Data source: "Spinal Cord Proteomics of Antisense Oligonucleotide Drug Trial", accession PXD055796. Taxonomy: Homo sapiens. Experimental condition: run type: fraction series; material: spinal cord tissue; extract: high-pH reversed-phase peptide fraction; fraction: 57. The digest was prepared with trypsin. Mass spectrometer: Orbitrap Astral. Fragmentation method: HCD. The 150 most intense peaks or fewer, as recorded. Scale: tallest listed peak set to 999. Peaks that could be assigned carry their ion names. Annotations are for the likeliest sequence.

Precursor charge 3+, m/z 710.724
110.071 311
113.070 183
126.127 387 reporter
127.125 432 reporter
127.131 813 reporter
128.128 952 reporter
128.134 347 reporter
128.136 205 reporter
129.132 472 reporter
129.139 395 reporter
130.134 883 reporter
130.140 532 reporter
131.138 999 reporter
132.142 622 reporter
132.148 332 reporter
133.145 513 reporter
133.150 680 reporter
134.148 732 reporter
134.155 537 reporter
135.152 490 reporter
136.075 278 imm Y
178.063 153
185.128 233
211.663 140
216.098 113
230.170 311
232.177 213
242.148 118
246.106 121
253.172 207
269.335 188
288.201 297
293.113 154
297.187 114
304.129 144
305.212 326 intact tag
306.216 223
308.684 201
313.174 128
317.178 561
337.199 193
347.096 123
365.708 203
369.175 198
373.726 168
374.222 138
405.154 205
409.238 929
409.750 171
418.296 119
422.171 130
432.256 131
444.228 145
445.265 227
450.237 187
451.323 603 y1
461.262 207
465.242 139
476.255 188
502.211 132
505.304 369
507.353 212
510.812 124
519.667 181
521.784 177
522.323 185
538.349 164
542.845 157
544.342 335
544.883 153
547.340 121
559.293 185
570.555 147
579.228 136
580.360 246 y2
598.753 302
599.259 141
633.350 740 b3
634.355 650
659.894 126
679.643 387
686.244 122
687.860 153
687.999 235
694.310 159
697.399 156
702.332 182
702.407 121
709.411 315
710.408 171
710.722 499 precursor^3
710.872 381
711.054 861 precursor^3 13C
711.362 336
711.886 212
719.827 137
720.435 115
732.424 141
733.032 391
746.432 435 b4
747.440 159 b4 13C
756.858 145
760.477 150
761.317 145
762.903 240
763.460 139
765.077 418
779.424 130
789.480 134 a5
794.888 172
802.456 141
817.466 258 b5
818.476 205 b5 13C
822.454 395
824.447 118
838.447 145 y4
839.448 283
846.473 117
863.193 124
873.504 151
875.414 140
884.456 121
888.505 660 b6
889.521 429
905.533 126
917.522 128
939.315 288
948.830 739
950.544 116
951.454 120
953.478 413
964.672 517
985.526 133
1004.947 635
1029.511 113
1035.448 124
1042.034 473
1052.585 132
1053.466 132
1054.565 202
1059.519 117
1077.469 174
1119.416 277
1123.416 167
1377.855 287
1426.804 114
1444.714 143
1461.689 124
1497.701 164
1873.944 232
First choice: [+304.2071]-EAQLAALQYEEEK[+304.2071]
Confidence: confident, 99%
Monoisotopic mass: 2129.1501 Da; Matched intensity: 38%; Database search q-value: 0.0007; Protein's organism: Homo sapiens; Residues whose order the peaks leave open: E1-Q3, L7-Y9